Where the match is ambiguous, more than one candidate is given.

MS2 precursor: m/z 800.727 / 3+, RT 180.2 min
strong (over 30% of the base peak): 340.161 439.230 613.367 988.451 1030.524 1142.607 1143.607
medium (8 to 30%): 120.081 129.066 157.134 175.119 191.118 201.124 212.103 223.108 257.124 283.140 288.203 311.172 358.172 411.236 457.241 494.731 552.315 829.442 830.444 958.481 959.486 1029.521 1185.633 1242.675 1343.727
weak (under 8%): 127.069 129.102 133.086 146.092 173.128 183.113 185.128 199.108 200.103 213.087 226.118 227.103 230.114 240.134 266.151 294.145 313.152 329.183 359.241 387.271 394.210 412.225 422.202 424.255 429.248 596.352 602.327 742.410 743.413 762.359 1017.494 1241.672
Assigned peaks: 175.12 is y1, 288.20 is y2, 359.24 is y3, 602.33 is y6, 762.36 is y7, 988.45 is y9, 494.73 is y9^2+, 185.13 is b2, 1017.49 is b9, 457.24 is y4-NH3, 157.13 is a2, 120.08 is immonium F
Likeliest peptide: AIQGQKEDFPQGIPEC[+57.0215]GADALR (highly likely)
Modified residues: carbamidomethylation on C16
Chemical formula: C102H162N30O35S
Monoisotopic mass: 2399.1540 Da
Bond coverage: 8 of 21
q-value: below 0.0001
From protein: valine--tRNA ligase (TRIADDRAFT_21001, B3RP34)
Order not fixed by the main ion series: A1-I2, Q3-F9, P10-I13, P14-E15, G17-D19
Apparently also in the isolation window: GAQTVIAESEPEVLR [z=2] - 129.07 is b2, 257.12 is b3, 358.17 is b4, 387.27 is y3, 613.37 is y5, 742.41 is y6, 829.44 is y7, 958.48 is y8, 1029.52 is y9, 1142.61 is y10, 1241.67 is y11

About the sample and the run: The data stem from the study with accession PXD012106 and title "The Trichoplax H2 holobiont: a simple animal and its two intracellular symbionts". The analysed material came from Trichoplax sp. H2. Recorded for this sample: material: whole animals. The digesting enzyme was trypsin. Mass spectrometer: Q Exactive. Fragmentation method: HCD.